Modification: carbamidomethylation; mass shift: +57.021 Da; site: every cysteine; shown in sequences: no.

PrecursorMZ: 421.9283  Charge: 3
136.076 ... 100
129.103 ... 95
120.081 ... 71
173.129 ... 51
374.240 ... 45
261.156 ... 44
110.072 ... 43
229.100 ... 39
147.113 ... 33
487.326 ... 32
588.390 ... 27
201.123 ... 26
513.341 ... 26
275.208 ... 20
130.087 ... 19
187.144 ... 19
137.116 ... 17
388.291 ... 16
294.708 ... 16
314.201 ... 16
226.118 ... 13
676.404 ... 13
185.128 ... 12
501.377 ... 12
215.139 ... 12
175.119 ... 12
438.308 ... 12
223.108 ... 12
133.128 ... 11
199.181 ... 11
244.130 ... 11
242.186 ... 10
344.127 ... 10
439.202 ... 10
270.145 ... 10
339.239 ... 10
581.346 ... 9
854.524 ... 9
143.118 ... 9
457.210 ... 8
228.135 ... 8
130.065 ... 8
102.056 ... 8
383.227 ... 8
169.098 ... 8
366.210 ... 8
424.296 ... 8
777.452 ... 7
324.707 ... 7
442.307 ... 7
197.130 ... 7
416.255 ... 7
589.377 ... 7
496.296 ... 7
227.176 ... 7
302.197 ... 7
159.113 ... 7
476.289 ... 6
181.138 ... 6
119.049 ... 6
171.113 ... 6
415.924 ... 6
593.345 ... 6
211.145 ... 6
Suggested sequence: SLKLAYTLLNK, 0.99
Error: +2.6 ppm
Share of listed intensity explained: 47%
Neutral mass: 1262.763 Da
Ions assigned:
129.103	y1-H2O
130.087	y1-NH3
136.076	imm Y
147.113	y1
173.129	a2
201.123	b2
244.130	y2-NH3
261.156	y2
374.240	y3
415.924	precursor-H2O+++
416.255	precursor-NH3+++
424.296	b4-H2O
442.307	b4
476.289	int KLAY
487.326	y4
513.341	b5
676.404	b6
777.452	b7

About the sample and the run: Organism of origin: Homo sapiens. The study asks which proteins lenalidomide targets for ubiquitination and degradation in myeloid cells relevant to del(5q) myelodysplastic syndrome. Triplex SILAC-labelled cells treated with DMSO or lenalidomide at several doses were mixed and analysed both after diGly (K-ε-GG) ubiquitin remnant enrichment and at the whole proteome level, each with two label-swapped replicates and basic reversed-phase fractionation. Experimental condition: extract: whole proteome; method: triplex SILAC (light/medium/heavy), basic reversed-phase fractionation, Q Exactive; silac mix: light DMSO, medium lenalidomide 1 uM, heavy lenalidomide 10 uM; fraction: 07. The protease used was trypsin. Peptide fragmentation: HCD.